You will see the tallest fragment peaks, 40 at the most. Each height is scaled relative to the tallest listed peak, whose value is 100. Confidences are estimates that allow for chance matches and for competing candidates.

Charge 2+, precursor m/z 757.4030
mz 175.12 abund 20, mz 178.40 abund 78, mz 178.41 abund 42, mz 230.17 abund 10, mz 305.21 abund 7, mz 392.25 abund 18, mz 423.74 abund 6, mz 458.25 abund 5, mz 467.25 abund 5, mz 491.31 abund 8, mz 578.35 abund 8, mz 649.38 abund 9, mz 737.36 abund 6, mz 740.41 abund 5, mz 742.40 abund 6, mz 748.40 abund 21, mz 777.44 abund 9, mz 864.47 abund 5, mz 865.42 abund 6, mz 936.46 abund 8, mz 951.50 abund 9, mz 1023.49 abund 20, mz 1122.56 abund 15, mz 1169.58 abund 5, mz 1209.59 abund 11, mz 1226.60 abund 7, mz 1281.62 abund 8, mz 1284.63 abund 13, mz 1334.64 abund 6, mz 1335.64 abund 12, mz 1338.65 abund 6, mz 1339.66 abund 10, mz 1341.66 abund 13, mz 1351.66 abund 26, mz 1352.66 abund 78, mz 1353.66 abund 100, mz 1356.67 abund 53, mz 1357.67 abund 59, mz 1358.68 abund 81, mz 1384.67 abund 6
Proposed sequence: [+304.2071]-SVSAQSSMSGIR
Assignment confidence: 99%
Modifications: a TMTpro tag on the N-terminus; Molecular formula: C55[13C]7H109N17[15N]2O22S; Intensity explained: 22%; Cleavages seen: 10 of 11; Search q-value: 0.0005; Protein match: Diphosphoinositol polyphosphate phosphohydrolase 1 (NUDT3, O95989); Observed mass: 1512.791 Da; Cleavage: one end was not made by the enzyme
Peak labels: 748.40 -> p-H2O++, 175.12 -> y1, 1023.49 -> y10, 392.25 -> b1, 1122.56 -> y11, 777.44 -> b5, 649.38 -> b4, 951.50 -> b7, 491.31 -> b2, 578.35 -> b3, 936.46 -> y9, 305.21 -> cleaved tag, 1226.60 -> b10, 737.36 -> y7, 865.42 -> y8, 1169.58 -> b9, 864.47 -> b6

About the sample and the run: Species sampled: Homo sapiens. Peptides were generated by digestion with trypsin. MS/MS on Orbitrap Fusion Lumos, fragmentation by HCD.